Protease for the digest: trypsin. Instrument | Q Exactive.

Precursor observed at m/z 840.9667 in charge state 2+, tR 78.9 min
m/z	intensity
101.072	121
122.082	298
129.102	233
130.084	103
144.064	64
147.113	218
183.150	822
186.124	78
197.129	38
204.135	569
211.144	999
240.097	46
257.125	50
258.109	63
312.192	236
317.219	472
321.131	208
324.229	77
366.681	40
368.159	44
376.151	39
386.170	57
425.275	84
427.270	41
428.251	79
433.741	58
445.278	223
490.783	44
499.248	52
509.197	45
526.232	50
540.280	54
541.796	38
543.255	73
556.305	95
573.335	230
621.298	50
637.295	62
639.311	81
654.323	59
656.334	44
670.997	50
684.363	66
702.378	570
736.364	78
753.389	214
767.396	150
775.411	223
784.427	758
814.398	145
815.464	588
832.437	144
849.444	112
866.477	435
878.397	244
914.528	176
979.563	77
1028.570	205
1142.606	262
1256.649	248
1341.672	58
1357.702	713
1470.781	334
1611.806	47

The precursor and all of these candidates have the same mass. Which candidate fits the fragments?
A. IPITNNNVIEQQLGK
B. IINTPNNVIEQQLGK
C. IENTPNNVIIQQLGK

It is A, IPITNNNVIEQQLGK.

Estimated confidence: confident, 99%
Peak identities: immonium Q at 101.07 | y1-H2O at 129.10 | y1-NH3 at 130.08 | y1 at 147.11 | a2 at 183.15 | y2-H2O at 186.12 | y2 at 204.14 | b2 at 211.14 | int(EQ-H2O) at 240.10 | int(QQ) at 257.13 | int(EQ) at 258.11 | int(PIT) at 312.19 | y3 at 317.22 | b3 at 324.23 | int(EQQ-H2O) at 368.16 | int(EQQ) at 386.17 | b4 at 425.28 | y4-H2O at 427.27 | y4-NH3 at 428.25 | y4 at 445.28 | int(IEQQ) at 499.25 | int(PITNN) at 540.28 | y5-NH3 at 556.31 | y5 at 573.34 | int(PITNNN) at 654.32 | y6-H2O at 684.36 | y6 at 702.38 | b7 at 767.40 | y14-H2O++ at 775.41 | y14++ at 784.43 | y7 at 815.46 | b8-NH3 at 849.44 | b8 at 866.48 | y8 at 914.53 | b9 at 979.56 | y9 at 1028.57 | y10 at 1142.61 | y11 at 1256.65 | y12 at 1357.70 | y13 at 1470.78